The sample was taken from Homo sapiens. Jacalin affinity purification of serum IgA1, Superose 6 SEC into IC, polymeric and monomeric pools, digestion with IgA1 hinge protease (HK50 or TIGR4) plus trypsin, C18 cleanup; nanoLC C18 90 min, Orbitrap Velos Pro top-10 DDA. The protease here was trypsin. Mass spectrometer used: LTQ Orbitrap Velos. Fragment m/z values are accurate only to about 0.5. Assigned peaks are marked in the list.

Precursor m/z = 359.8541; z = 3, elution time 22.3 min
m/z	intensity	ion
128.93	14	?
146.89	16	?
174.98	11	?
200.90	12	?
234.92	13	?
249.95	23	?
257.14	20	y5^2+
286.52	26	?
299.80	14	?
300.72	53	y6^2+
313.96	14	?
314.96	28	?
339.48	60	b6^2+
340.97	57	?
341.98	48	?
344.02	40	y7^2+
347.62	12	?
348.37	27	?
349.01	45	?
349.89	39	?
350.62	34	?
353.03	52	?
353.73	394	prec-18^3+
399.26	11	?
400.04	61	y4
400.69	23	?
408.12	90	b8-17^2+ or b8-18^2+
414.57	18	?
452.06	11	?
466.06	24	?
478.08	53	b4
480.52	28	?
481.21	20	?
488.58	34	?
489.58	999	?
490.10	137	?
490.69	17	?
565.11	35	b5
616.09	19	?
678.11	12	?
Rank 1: M[Oxidation]RSSSLPGAR, almost certain
Molecular formula: C42H76N16O15S | Intensity explained: 30% | Bond coverage: 4 of 9 | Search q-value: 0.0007 | From protein: Putative uncharacterized protein MED14OS (MED14OS, P0DP75) | Location: 1-10 | Residues the ladder does not order: M1-S3, P7-R10